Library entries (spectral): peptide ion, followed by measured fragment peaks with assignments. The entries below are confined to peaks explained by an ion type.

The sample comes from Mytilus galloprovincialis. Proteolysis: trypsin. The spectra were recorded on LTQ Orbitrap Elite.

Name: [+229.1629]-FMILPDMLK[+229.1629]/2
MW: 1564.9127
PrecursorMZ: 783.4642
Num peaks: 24
120.08 6 imm. F
213.09 7 int(PD)
217.14 5 int(MI-28)
230.17 88 tag ion
245.13 4 int(MI)
344.13 12 int(PDM)
349.24 22 a1
376.28 29 y1
377.24 53 b1
457.21 4 int(LPDM)
480.28 21 a2
489.36 15 y2
508.28 100 b2
593.37 27 a3
620.40 24 y3
621.36 75 b3
706.45 8 a4
734.45 45 b4
832.48 91 y5
945.56 21 y6
946.52 23 b6
1058.64 4 y7
1077.57 2 b7
1189.68 11 y8
Est. probability: 99%

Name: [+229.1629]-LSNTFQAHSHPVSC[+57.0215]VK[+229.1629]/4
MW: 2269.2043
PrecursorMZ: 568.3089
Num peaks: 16
110.07 77 imm. H
120.08 85 imm. F
230.17 77 tag ion
343.25 28 b1
376.28 87 y1
430.29 17 b2
475.34 25 y2
544.33 56 b3
635.37 20 y3
645.38 64 b4
722.41 100 y4
792.45 35 b5
821.47 18 y5
918.53 76 y6
920.50 20 b6
991.53 16 b7
Est. probability: 99%

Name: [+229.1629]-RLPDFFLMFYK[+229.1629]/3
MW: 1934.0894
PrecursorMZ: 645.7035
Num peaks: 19
104.05 11 imm. M
120.08 95 imm. F
136.08 19 imm. Y
230.17 50 tag ion
376.28 41 y1
386.27 8 b1
482.33 28 b2-17
539.34 66 y2
686.40 100 y3
694.41 45 b4-17
711.43 47 b4
817.44 68 y4
858.50 29 b5
930.53 13 y5
977.58 40 a6
988.54 12 b6-17
1005.56 23 b6
1090.65 33 a7
1118.65 23 b7
Est. probability: 99%

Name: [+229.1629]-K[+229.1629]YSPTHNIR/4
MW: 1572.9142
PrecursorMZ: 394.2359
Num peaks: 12
110.07 56 imm. H
112.09 7 imm. R-17
136.08 24 imm. Y
158.09 8 y1-17
175.12 38 y1
230.17 100 tag ion
288.20 12 y2
385.22 4 y3-17
402.25 32 y3
539.31 22 y4
809.53 7 a3
837.52 8 b3
Est. probability: 99%